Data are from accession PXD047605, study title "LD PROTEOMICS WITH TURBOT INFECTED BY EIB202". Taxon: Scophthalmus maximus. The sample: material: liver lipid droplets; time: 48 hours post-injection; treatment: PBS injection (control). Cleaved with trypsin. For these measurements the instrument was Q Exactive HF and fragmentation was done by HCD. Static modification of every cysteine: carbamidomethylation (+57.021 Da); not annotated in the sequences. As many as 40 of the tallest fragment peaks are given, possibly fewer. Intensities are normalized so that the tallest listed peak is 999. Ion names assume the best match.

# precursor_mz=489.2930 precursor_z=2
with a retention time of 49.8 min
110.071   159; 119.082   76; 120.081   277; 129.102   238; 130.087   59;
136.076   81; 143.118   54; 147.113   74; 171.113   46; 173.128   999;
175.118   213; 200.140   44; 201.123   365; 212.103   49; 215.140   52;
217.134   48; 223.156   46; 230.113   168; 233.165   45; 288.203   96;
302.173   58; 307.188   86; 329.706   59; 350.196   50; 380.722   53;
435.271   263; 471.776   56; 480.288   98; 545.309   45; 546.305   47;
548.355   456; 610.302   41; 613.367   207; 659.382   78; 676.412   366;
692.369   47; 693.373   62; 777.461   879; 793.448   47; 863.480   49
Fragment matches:
175.118	y1 +R
288.203	y2 +L
435.271	y3 +F
548.355	y4 +I
676.412	y5 +Q
777.461	y6 +T
201.123	b2 +SL
302.173	b3 +T
659.382	y5-NH3
380.722	y6-NH3^2
173.128	a2
480.288	precursor-H2O^2
212.103	internal TQ-H2O
215.140	internal LT
230.113	internal TQ
120.081	imm F
Peptide matches:
* SLTQIFLR, low
* SLTQFLIR, low
Neutral mass: 976.571 Da